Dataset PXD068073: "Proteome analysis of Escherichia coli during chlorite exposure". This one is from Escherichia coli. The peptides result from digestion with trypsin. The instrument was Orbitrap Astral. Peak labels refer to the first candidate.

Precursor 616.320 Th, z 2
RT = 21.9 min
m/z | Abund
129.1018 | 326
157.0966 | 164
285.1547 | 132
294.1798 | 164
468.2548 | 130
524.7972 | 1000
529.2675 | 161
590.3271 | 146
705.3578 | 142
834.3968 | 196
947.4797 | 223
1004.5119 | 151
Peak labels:
y2+ 294.1798
y6+ 590.3271
y7+ 705.3578
y8+ 834.3968
y9+ 947.4797
b2+ 157.0966
b3+ 285.1547
y10-H2O++ 529.2675
a2+ 129.1018
Assignment: GVQLEDGPAAFK
Assignment confidence: 0.99
Modifications: none; Chemical formula: C55H86N14O18; Explained intensity: 56%; Bonds covered: 6 of 11; From protein: Ribosomal large subunit pseudouridine synthase B (rluB, Q8X4Q8); Organism: Escherichia coli; Measured neutral mass: 1230.625 Da; Order taken from the database: G1-V2, G7-A10, F11-K12